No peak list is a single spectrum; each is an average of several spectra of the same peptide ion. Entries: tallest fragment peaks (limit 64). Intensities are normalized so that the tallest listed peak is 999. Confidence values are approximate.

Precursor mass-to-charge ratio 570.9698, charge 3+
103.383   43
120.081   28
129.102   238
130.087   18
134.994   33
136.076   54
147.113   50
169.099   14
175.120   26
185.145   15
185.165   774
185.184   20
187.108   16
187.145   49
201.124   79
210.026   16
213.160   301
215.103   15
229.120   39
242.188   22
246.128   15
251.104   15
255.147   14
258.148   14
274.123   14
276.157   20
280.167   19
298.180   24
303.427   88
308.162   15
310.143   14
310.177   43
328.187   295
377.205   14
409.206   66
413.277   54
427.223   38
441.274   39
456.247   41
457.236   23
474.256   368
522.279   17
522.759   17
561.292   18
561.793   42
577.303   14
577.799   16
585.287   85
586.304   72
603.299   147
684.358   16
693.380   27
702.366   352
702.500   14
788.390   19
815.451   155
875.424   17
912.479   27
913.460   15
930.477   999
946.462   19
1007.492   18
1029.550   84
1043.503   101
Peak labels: [(147.113, "y1"), (310.177, "y2"), (788.390, "y6"), (875.424, "y7"), (946.462, "y8"), (1043.503, "y9"), (586.304, "y10++"), (693.380, "y12++"), (427.223, "b4"), (129.102, "y1-H2O"), (130.087, "y1-NH3"), (577.303, "y10-H2O++"), (577.799, "y10-NH3++"), (684.358, "y12-H2O++"), (308.162, "b3-H2O"), (409.206, "b4-H2O"), (561.292, "b11-H2O++"), (561.793, "b11-NH3++"), (298.180, "a3"), (136.076, "immonium Y")]
Top hit: E(-18.01)TITLKPASTDYVYK
Conf.: 90%
Alternative assignments: n/a
PTMs: cyclisation to pyroglutamate on E1
Molecular formula: C79H123N17O25
Calculated monoisotopic mass: 1709.8876 Da
Order not fixed by the main ion series: E1-I3, T10-V13

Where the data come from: The biological material was derived from Escherichia coli. Fragmentation = HCD.